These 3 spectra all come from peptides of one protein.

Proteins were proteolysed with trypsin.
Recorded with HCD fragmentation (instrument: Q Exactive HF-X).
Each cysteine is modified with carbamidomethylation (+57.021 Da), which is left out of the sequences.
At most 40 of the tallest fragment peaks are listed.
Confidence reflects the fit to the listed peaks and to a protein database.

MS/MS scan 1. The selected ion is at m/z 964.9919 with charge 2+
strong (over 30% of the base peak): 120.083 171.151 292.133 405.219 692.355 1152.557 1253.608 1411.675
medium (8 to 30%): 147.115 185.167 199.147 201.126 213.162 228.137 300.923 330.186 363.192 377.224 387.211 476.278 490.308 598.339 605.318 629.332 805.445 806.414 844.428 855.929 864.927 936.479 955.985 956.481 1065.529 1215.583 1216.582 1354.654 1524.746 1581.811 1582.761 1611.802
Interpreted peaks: {"F immonium": 120.083, "y1": 147.115, "b2": 201.126, "GLG internal": 228.137, "SFG internal": 292.133, "b3-H2O": 330.186, "y3": 363.192, "a4": 377.224, "b4-H2O": 387.211, "b4": 405.219, "y4": 476.278, "y5": 605.318, "y6": 692.355, "y7": 805.445, "y16-H2O++": 855.929, "y16++": 864.927, "y8": 936.479, "prec-H2O++": 955.985, "prec-NH3++": 956.481, "y9": 1065.529, "y10": 1152.557, "y11": 1253.608, "y12": 1354.654, "y13": 1411.675, "y14": 1524.746}
Rank 1: ISFGLGTTSEMLSELTDK - 99%

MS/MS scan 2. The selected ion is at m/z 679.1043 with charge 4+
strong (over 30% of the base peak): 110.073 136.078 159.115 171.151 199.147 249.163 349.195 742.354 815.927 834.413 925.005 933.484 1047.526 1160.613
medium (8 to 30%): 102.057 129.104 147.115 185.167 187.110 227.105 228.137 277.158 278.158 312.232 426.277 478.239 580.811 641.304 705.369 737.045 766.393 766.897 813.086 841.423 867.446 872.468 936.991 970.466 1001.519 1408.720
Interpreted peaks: {"E immonium": 102.057, "H immonium": 110.073, "y1-H2O": 129.104, "Y immonium": 136.078, "y1": 147.115, "PE internal": 227.105, "a2": 249.163, "b2": 277.158, "y2": 278.158, "y3": 349.195, "y4": 478.239, "y5": 641.304, "y20+++": 737.045, "y6": 742.354, "b14++": 766.393, "b14++ isotope": 766.897, "y22+++": 813.086, "b15++": 815.927, "y7": 841.423, "b8-H2O": 867.446, "b16++": 872.468, "b17++": 936.991, "y8": 970.466, "y12": 1408.720}
Rank 1: IYLDHAATSPVHPEVLEVTYEAMK - 99%

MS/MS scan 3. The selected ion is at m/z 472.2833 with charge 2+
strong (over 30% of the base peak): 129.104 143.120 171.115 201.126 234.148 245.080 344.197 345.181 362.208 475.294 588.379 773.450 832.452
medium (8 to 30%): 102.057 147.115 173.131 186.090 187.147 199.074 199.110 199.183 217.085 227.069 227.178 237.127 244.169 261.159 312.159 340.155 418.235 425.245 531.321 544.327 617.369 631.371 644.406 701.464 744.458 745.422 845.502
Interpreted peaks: {"E immonium": 102.057, "y1-H2O": 129.104, "a2": 143.120, "y1": 147.115, "b2": 171.115, "y4": 418.235, "y5": 531.321, "y6": 644.406, "y7": 773.450}
Rank 1: AVEIIAAEK - 99%

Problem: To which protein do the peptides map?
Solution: cysteine desulfurase (RAK27_16445, A0AAW9K7R8, Carnobacterium maltaromaticum).

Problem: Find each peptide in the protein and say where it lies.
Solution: IYLDHAATSPVHPEVLEVTYEAMK (4-27), AVEIIAAEK (249-257), ISFGLGTTSEMLSELTDK (353-370).

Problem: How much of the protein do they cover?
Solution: Sequence coverage: 51/381 residues, 13%.